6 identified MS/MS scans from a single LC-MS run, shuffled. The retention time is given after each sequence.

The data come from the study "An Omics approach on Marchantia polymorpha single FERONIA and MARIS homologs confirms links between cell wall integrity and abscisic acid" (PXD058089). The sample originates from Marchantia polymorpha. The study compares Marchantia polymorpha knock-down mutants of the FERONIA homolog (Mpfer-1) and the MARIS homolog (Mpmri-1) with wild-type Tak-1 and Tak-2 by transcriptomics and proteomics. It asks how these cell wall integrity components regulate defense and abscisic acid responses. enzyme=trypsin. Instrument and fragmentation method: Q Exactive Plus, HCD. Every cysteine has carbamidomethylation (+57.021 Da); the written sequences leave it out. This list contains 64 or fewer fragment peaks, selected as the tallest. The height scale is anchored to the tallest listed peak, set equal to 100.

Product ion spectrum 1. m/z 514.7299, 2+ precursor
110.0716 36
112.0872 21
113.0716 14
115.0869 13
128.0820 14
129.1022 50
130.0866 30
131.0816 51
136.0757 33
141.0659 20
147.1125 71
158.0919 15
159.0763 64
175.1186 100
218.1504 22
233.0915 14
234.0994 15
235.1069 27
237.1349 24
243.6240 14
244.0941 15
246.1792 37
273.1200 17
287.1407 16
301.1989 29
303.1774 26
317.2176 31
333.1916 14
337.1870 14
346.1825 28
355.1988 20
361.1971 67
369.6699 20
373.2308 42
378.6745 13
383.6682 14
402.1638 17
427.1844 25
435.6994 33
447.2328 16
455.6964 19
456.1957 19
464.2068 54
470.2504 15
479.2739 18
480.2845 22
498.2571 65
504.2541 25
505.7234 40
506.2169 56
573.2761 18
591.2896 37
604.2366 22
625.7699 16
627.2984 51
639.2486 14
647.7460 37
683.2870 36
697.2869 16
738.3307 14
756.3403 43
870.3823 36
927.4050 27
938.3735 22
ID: TGNEEHWR
How sure: 99%
Explained peaks: 175.1186 -> y1, 361.1971 -> y2, 498.2571 -> y3, 627.2984 -> y4, 756.3403 -> y5, 378.6745 -> y5 2+, 870.3823 -> y6, 435.6994 -> y6 2+, 927.4050 -> y7, 464.2068 -> y7 2+, 159.0763 -> b2, 273.1200 -> b3, 402.1638 -> b4, 158.0919 -> y1-NH3, 738.3307 -> y5-H2O, 369.6699 -> y5-H2O 2+, 427.1844 -> y6-NH3 2+, 455.6964 -> y7-NH3 2+, 141.0659 -> b2-H2O, 131.0816 -> a2, 505.7234 -> p-H2O 2+, 506.2169 -> p-NH3 2+, 244.0941 -> int NE, 110.0716 -> imm H, 112.0872 -> imm R-NH3, 456.1957 -> y7-NH3 2+ isotope
tR = 13.2 min

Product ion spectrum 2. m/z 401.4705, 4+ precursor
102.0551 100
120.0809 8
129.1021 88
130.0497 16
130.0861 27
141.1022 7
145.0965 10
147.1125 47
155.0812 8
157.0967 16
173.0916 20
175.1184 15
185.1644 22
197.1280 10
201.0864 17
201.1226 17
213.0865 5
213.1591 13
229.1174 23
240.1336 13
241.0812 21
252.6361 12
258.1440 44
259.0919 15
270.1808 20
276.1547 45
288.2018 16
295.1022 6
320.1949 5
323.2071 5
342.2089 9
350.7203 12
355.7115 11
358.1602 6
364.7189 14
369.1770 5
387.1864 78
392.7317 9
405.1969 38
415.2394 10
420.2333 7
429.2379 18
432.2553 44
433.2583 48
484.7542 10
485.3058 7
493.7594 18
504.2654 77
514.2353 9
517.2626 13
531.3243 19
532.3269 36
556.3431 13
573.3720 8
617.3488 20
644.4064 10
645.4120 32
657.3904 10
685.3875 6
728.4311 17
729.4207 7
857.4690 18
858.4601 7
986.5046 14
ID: KKLDATAEELVEEK
How sure: 99%
Explained peaks: 147.1125 -> y1, 276.1547 -> y2, 405.1969 -> y3, 504.2654 -> y4, 252.6361 -> y4 2+, 617.3488 -> y5, 129.1021 -> b2 2+, 485.3058 -> b4, 556.3431 -> b5, 657.3904 -> b6, 728.4311 -> b7, 364.7189 -> b7 2+, 857.4690 -> b8, 429.2379 -> b8 2+, 986.5046 -> b9, 493.7594 -> b9 2+, 130.0861 -> y1-NH3, 258.1440 -> y2-H2O, 387.1864 -> y3-H2O, 320.1949 -> b6-H2O 2+, 355.7115 -> b7-H2O 2+, 420.2333 -> b8-H2O 2+, 484.7542 -> b9-H2O 2+, 145.0965 -> int AT-CO, 155.0812 -> int AT-H2O, 173.0916 -> int AT, 185.1644 -> int LV-CO, 201.0864 -> int AE, 201.1226 -> int LD-CO, 213.1591 -> int LV, 229.1174 -> int LD, 241.0812 -> int EE-H2O, 259.0919 -> int EE, 358.1602 -> int VEE, 102.0551 -> imm E
tR = 49.5 min

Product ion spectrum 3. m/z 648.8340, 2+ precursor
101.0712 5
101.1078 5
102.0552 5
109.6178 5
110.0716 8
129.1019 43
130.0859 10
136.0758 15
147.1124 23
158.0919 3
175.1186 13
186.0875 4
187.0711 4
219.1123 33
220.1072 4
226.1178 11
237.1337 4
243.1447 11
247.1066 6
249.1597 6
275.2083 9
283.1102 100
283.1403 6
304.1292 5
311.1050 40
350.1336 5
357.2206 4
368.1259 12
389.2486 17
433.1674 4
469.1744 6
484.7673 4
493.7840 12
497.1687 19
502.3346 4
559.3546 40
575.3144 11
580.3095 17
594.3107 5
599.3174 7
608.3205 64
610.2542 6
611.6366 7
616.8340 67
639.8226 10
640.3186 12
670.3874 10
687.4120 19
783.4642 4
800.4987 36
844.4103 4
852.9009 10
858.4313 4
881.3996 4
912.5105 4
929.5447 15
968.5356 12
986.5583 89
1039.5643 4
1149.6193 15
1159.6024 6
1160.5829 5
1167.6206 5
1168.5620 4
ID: M[+15.9949]YGELQGLNKK
How sure: 99%
Explained peaks: 147.1124 -> y1, 275.2083 -> y2, 389.2486 -> y3, 502.3346 -> y4, 559.3546 -> y5, 687.4120 -> y6, 800.4987 -> y7, 929.5447 -> y8, 986.5583 -> y9, 493.7840 -> y9 2+, 1149.6193 -> y10, 575.3144 -> y10 2+, 311.1050 -> b2, 368.1259 -> b3, 497.1687 -> b4, 610.2542 -> b5, 129.1019 -> y1-H2O, 130.0859 -> y1-NH3, 670.3874 -> y6-NH3, 783.4642 -> y7-NH3, 912.5105 -> y8-NH3, 247.1066 -> b2-CH4SO, 304.1292 -> b3-CH4SO, 433.1674 -> b4-CH4SO, 283.1102 -> a2, 469.1744 -> a4, 616.8340 -> p-CH4SO 2+, 639.8226 -> p-H2O 2+, 640.3186 -> p-NH3 2+, 158.0919 -> int QG-CO, 186.0875 -> int QG, 187.0711 -> int GE, 243.1447 -> int NK, 350.1336 -> int YGE, 101.0712 -> imm Q, 101.1078 -> imm K, 102.0552 -> imm E, 136.0758 -> imm Y
tR = 37.8 min

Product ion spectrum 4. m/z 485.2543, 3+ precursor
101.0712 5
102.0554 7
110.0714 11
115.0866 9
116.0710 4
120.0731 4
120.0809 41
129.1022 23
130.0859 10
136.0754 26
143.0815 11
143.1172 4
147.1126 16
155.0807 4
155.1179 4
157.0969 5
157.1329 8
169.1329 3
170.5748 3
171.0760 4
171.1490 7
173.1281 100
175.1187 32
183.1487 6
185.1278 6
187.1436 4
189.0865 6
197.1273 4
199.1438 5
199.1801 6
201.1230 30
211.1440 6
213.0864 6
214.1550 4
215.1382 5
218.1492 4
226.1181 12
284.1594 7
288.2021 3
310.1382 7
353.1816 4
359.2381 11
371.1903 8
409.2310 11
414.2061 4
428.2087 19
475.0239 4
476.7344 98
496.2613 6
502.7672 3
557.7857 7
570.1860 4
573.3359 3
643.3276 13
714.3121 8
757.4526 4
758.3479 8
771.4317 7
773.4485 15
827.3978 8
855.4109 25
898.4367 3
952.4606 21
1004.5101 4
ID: SLSTIPPDFSPHR
How sure: 99%
Explained peaks: 175.1187 -> y1, 409.2310 -> y3, 496.2613 -> y4, 643.3276 -> y5, 855.4109 -> y7, 428.2087 -> y7 2+, 952.4606 -> y8, 476.7344 -> y8 2+, 201.1230 -> b2, 371.1903 -> b4-H2O, 173.1281 -> a2, 171.0760 -> int ST-H2O, 183.1487 -> int IP-CO, 187.1436 -> int TI-CO, 189.0865 -> int ST, 197.1273 -> int TI-H2O, 211.1440 -> int IP, 213.0864 -> int PD, 215.1382 -> int TI, 310.1382 -> int PPD, 110.0714 -> imm H, 120.0809 -> imm F
tR = 65.8 min

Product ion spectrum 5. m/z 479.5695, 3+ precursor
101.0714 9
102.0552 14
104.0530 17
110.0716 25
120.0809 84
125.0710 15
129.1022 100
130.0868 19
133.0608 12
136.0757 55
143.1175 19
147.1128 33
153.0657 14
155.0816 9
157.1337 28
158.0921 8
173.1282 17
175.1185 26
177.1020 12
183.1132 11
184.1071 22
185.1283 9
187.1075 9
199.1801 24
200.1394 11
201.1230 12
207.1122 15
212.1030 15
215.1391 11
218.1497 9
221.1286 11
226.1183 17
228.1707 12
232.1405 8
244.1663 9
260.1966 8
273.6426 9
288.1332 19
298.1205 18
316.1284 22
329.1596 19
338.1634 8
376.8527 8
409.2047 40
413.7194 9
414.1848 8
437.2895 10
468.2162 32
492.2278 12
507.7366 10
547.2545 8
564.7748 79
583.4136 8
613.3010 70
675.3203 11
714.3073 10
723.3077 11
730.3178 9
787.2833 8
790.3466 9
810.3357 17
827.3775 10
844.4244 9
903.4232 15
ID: NPPPQLDEHFSR
How sure: 99%
Explained peaks: 175.1185 -> y1, 273.6426 -> y4 2+, 675.3203 -> y5, 338.1634 -> y5 2+, 790.3466 -> y6, 903.4232 -> y7, 564.7748 -> y9 2+, 376.8527 -> y9 3+, 613.3010 -> y10 2+, 409.2047 -> y10 3+, 212.1030 -> b2, 158.0921 -> y1-NH3, 329.1596 -> y5-H2O 2+, 507.7366 -> y8-NH3 2+, 184.1071 -> a2, 101.0714 -> imm Q, 102.0552 -> imm E, 110.0716 -> imm H, 120.0809 -> imm F
tR = 45.4 min

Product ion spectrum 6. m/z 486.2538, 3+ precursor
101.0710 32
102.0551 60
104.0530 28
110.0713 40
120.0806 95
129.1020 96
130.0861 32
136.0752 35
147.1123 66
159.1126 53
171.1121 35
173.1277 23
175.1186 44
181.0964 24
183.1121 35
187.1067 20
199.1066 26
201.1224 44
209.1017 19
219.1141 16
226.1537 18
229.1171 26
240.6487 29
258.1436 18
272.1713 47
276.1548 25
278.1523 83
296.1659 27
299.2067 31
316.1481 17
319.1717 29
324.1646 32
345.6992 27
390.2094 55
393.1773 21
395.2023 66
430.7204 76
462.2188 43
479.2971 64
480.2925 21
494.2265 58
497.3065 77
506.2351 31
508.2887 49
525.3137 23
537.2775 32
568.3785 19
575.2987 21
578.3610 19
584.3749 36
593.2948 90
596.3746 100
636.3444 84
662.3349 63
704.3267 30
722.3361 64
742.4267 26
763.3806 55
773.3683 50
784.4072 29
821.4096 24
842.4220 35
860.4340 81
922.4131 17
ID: SVHALQVEVTDMK
How sure: 99%
Explained peaks: 147.1123 -> y1, 278.1523 -> y2, 393.1773 -> y3, 494.2265 -> y4, 593.2948 -> y5, 722.3361 -> y6, 821.4096 -> y7, 187.1067 -> b2, 324.1646 -> b3, 395.2023 -> b4, 508.2887 -> b5, 636.3444 -> b6, 129.1020 -> y1-H2O, 130.0861 -> y1-NH3, 704.3267 -> y6-H2O, 159.1126 -> a2, 480.2925 -> a5, 316.1481 -> int VTD, 101.0710 -> imm Q, 102.0551 -> imm E, 104.0530 -> imm M, 110.0713 -> imm H
tR = 58.9 min